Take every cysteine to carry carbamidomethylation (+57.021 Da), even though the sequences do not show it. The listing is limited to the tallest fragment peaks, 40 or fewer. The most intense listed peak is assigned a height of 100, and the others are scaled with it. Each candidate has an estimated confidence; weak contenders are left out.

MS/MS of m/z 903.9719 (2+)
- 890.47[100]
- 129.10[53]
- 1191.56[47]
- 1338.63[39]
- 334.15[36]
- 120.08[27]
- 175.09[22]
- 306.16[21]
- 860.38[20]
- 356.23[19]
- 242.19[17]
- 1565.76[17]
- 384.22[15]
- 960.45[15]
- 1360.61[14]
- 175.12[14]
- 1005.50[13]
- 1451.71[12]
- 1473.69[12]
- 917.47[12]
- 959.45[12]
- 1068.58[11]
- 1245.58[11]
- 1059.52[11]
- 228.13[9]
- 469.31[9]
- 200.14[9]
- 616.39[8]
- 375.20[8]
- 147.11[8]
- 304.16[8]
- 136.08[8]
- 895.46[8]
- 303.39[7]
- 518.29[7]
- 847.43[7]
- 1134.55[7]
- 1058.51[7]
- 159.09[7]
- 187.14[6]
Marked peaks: 175.12 -> y1 +R | 304.16 -> y2 +E | 518.29 -> y4 +TI | 890.47 -> y7 +PQF | 1005.50 -> y8 +D | 1134.55 -> y9 +E | 1191.56 -> y10 +G | 1338.63 -> y11 +F | 1451.71 -> y12 +I | 1565.76 -> y13 +N | 847.43 -> y14(2+) +K | 242.19 -> b2 +LK | 356.23 -> b3 +N | 469.31 -> b4 +I | 616.39 -> b5 +F | 917.47 -> b8 +GED | 895.46 -> p-NH3(2+) | 200.14 -> internal NI-CO | 228.13 -> internal NI | 375.20 -> internal NIF | 120.08 -> imm. F
Assignment: LKNIFGEDPQFTIER
How sure: low, 50%
Other contenders: LKNLFGEDPQFTIER, low, 50%
I/L variants: identical fragment masses.
Precursor neutral mass: 1805.929 Da

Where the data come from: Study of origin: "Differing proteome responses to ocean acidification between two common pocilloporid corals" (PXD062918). Taxon: Stylophora pistillata. The study asks how two pocilloporid corals, Stylophora pistillata and Pocillopora damicornis, adjust their proteomes to ocean acidification. Colonies were kept for about two months in seawater at control (~480 ppm), moderate (~940 ppm) or high (~2800 ppm) pCO2, and whole-body tissue was analysed by label-free quantitative proteomics with three or more replicates per species and treatment. The proteins had been digested by trypsin. Fragmentation was done with HCD.